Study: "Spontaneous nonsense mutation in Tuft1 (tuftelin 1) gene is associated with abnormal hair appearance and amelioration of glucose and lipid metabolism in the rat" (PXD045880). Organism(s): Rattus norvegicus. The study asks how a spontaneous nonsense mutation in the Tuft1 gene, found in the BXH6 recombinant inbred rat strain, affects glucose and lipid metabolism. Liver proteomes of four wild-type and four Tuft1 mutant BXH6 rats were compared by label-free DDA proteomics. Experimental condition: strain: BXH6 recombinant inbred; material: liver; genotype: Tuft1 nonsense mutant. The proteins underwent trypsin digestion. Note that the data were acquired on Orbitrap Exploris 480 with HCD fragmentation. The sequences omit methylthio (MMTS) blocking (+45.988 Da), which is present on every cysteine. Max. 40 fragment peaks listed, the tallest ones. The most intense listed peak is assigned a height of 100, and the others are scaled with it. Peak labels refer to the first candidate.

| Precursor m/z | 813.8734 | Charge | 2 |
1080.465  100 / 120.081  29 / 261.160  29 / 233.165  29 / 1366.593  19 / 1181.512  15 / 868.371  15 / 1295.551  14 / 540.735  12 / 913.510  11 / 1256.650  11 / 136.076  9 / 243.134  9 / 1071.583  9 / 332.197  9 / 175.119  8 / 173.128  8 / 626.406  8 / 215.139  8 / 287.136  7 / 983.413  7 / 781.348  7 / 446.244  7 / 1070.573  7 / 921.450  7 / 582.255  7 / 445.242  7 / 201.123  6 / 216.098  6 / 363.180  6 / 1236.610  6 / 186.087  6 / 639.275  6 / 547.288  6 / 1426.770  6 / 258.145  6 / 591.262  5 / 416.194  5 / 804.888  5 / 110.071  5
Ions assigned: 175.119 y1 | 363.180 y3 | 781.348 y7 | 983.413 y9 | 1080.465 y10 | 540.735 y10^2+ | 1181.512 y11 | 591.262 y11^2+ | 1295.551 y12 | 1366.593 y13 | 261.160 b2 | 332.197 b3 | 446.244 b4 | 547.288 b5 | 582.255 y11-H2O^2+ | 639.275 y12-H2O^2+ | 233.165 a2 | 186.087 int. AN | 216.098 int. NT | 287.136 int. ANT | 120.081 F immonium
Candidates, best first:
1. IFANTPDSGCVLGMR (prob. 99%)
Modified residues: only the fixed ones; Chemical formula: C68H111N19O21S3; Theoretical neutral mass: 1625.7364 Da; Matched intensity: 69%; Bonds covered: 8 of 14; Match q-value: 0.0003; Protein's organism: Rattus norvegicus; Observed mass: 1625.732 Da; Order not shown by the fragments: I1-F2, D7-S8, G9-L12, G13-M14